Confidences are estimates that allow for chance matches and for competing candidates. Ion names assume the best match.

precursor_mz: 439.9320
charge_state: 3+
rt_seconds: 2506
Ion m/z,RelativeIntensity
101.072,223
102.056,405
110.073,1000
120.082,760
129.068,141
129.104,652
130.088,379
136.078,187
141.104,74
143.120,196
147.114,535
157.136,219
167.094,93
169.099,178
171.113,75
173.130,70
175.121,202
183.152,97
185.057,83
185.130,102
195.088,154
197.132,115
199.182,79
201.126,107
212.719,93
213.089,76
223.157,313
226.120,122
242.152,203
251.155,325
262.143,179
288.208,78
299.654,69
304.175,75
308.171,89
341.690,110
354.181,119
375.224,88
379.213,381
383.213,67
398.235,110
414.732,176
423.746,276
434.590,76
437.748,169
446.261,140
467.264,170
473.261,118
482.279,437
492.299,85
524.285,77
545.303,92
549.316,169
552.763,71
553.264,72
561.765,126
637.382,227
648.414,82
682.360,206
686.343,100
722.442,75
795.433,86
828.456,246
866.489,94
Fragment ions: 110.073: Imm-H, 482.279: y8++, 102.056: Imm-E, 101.072: a2, 682.360: y5, 242.152: b3, 175.121: y1, 129.068: b2, 473.261: y8-H2O++, 341.690: y5++, 398.235: y6++, 866.489: y7, 545.303: y4, 795.433: y6, 288.208: y2
Match: GALLPAIHEQLR
Confidence in the match: confident, 99%
Explained intensity: 29%
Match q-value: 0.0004
Source protein: Laminin subunit alpha-5 (LAMA5, O15230)
Location: 2182-2193
Organism: Homo sapiens
Cleavage: one end was not made by the enzyme

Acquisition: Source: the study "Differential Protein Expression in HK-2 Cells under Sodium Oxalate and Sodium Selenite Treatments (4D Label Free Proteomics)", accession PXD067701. The sample was obtained from Homo sapiens. The sample: strain: HK-2; material: cells. Digested with trypsin. The mass spectrometer used was Q Exactive, with HCD as the fragmentation method.